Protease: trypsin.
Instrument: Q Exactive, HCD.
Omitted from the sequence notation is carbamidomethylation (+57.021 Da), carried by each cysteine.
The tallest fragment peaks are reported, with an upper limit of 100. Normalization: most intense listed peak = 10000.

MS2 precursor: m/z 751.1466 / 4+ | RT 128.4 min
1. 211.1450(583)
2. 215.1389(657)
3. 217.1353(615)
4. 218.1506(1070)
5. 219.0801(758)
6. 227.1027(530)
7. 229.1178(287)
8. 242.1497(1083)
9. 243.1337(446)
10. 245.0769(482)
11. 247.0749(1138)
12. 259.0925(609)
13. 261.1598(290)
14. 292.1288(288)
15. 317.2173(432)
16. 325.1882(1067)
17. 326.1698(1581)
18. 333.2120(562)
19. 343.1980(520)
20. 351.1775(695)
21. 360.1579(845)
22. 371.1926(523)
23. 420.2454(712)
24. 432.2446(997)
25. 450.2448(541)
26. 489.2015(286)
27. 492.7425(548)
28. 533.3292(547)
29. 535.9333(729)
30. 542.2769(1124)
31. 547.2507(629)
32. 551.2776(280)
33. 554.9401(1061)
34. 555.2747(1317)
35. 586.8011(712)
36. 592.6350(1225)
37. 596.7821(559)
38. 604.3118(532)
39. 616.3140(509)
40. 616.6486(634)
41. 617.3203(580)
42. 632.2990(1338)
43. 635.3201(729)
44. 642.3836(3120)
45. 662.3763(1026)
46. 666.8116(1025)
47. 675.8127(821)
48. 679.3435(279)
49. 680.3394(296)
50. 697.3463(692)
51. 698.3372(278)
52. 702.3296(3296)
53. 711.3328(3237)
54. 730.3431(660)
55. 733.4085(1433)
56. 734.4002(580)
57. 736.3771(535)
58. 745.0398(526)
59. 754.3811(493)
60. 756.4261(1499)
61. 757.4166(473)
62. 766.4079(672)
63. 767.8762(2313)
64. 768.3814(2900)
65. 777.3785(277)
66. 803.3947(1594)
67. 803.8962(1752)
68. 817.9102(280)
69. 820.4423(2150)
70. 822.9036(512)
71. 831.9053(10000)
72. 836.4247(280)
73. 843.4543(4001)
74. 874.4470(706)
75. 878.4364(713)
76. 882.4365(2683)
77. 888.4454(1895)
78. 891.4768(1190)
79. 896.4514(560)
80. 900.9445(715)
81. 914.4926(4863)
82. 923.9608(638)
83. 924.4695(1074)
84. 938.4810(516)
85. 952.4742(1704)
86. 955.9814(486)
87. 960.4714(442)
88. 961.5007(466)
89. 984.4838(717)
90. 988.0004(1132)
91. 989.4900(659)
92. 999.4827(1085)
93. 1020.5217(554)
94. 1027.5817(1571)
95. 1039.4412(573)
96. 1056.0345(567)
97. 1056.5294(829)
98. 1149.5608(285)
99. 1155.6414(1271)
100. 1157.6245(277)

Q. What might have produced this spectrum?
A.
1. LMGDHPGTHFVASAIAGLAGAIASNPIDVAK - secure, 99%

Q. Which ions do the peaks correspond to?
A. b17(2+) = 831.91, y9 = 914.49, y8 = 843.45, b14-18(2+) = 702.33, b14(2+) = 711.33, y6 = 642.38, b15(2+) M+1 = 768.38, b15(2+) = 767.88, b18(2+) = 888.45, b16(2+) M+1 = 803.90, b20(2+) = 952.47, b16(2+) = 803.39, internal-PID = 326.17, y10 = 1027.58, y7 = 756.43, b12(2+) = 632.30, b17(3+) M+1 = 555.27, y12 = 1155.64, b18(3+) = 592.64, b21(2+) = 988.00, internal-IAG = 242.15, b19(2+) M+1 = 924.47, y2 = 218.15, internal-NPI = 325.19, b17(3+) = 554.94, b13-18(2+) = 666.81, y4 = 432.24, b13(2+) = 675.81, b16(3+) = 535.93, b20(3+) = 635.32, b19(2+) = 923.96, b19(3+) M+1 = 616.65, b10(2+) = 547.25, a2 = 217.14, internal-PI = 211.15, b11(2+) = 596.78, internal-ASAI = 343.20, b17-18(2+) = 822.90, b19(3+) = 616.31, y3 = 317.22, internal-ID = 229.12

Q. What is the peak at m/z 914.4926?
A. m/z 914.4926 is y9: the last 9 residues (ASNPIDVAK), charge 1+.

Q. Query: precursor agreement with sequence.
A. The calculated value is m/z 751.1446, and the resulting error is +2.7 ppm.

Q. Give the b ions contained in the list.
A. b10, b11, b12, b13, b14, b15, b16, b17, b18, b19, b20 and b21.

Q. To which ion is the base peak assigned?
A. m/z 831.9053 represents b17(2+), namely the first 17 residues (LMGDHPGTHFVASAIAG), charge 2+.